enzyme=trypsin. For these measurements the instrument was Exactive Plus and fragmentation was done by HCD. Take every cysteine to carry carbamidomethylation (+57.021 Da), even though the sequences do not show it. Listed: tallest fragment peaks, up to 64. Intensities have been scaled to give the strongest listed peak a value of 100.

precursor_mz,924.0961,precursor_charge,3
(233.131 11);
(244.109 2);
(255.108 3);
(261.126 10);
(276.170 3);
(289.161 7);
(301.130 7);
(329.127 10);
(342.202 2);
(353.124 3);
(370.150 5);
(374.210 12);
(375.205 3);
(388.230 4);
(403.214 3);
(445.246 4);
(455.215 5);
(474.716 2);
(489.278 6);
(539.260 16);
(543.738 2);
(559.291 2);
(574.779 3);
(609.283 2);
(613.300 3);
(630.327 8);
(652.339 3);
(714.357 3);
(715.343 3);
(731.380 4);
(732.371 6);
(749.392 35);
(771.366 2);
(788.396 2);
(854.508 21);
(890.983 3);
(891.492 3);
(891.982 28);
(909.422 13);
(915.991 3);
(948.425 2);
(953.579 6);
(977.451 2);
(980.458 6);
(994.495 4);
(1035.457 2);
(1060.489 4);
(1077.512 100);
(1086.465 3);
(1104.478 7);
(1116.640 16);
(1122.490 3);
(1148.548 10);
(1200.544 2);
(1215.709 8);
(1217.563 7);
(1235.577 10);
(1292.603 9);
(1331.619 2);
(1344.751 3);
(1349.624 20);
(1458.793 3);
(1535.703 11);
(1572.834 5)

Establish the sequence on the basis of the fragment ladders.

Precursor m/z = 924.0961, charge = 3+, neutral mass = 2769.266 Da.

y fragments, read from the C-terminus, starting with one water and one proton (19.018):
y2 289.161: +270.143 = a gap consistent with N + R
y3 388.230: +99.069 = V
y4 489.278: +101.048 = T
y5 652.339: +163.061 = Y
y6 749.392: +97.053 = P
y7 909.422: +160.030 = C(+57.02)
y8 980.458: +71.036 = A
y9 1077.512: +97.054 = P
y10 1148.548: +71.036 = A
y12 1292.603: +144.055 = a gap consistent with G + S
y13 1349.624: +57.021 = G
From the final y ion to the whole peptide (MH+): 1420.65 = residues left unassigned

b-ion ladder, read starting at the N-terminus, from a single proton (1.007):
b2 261.126: +260.119 = a gap consistent with L/I + M(+15.99), or P + Y
b3 374.210: +113.084 = L/I
b4 445.246: +71.036 = A
b5 559.291: +114.045 = N
b6 630.327: +71.036 = A
b7 731.380: +101.053 = T
b8 788.396: +57.016 = G
b9 948.425: +160.029 = C(+57.02)
b10 1035.457: +87.032 = S
b11 1122.490: +87.033 = S
b12 1235.577: +113.087 = L/I
b ion 1535.703: +300.126 = a gap consistent with H + Y, or N + W

Across the two ladders, b 1235.577 to the complement of y 1349.624: 186.08 = W
Across the two ladders, b 1535.703 to the complement of y 1292.603: 57.02 = G
Across the two ladders, b 1535.703 to the complement of y 1148.548: 87.03 = S

Result: (260.119 Da)LANATGCSSLWGGSAPACPYTV(270.143 Da), incomplete where a mass is shown. L stands for leucine or isoleucine, which have the same mass.

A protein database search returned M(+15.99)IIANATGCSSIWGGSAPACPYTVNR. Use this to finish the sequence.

260.119: M(+15.99)I, 260.119 by calculation
270.143: NR, 270.144 by calculation
Peptide mass: 2769.267 Da (calculated).

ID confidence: near certain
What each peak is: y9 = 1077.512, y6 = 749.392, y13 = 1349.624, y9^2+ = 539.260, y7 = 909.422, b3 = 374.210, a2 = 233.131, b15 = 1535.703, b2 = 261.126, y10 = 1148.548, PAC internal = 329.127, b12 = 1235.577, y12 = 1292.603, b6 = 630.327, b11-H2O = 1104.478, y2 = 289.161, b12-H2O = 1217.563, WGG internal = 301.130, y8 = 980.458, y6-NH3 = 732.371, y4 = 489.278, y7^2+ = 455.215, b7 = 731.380, y3 = 388.230, y9-NH3 = 1060.489, b4 = 445.246, b11 = 1122.490, y10^2+ = 574.779, b6-NH3 = 613.300, y5 = 652.339, WG internal = 244.109, b9 = 948.425, b5 = 559.291, y13-H2O = 1331.619, b10 = 1035.457, b8-NH3 = 771.366, y11-H2O^2+ = 609.283, b8 = 788.396